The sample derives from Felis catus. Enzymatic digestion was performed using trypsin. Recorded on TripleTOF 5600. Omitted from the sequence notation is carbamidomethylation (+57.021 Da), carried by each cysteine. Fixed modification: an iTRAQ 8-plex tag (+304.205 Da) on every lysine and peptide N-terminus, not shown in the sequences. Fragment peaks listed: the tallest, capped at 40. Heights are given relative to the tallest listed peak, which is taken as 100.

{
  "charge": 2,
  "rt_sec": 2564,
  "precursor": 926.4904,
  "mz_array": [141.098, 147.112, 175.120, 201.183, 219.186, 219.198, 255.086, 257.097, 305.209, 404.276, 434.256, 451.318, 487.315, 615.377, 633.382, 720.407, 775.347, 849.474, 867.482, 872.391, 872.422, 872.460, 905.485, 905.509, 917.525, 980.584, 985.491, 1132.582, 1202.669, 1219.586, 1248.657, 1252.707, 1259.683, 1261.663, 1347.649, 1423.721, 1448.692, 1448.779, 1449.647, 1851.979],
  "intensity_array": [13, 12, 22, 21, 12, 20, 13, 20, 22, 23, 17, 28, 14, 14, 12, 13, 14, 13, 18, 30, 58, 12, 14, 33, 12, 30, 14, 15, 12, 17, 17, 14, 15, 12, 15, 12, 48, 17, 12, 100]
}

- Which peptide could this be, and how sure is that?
  VTQSFLPPGWEMR, probability 99%

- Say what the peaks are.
  175.120 [y1] | 305.209 [cleaved tag] | 404.276 [b1] | 487.315 [b2-H2O] | 615.377 [b3-H2O] | 633.382 [b3] | 720.407 [b4] | 775.347 [y6] | 849.474 [b5-H2O] | 867.482 [b5] | 872.422 [y7] | 980.584 [b6] | 985.491 [y8] | 1132.582 [y9] | 1219.586 [y10] | 1347.649 [y11] | 1448.692 [y12]

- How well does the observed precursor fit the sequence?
  The error is +0.4 ppm, given a calculated m/z of 926.4901.

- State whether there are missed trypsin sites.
  Zero missed sites.

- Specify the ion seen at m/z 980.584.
  m/z 980.584 represents b6, namely the first 6 residues (VTQSFL), charge 1+.

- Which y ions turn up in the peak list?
  y1, y6, y7, y8, y9, y10, y11 and y12.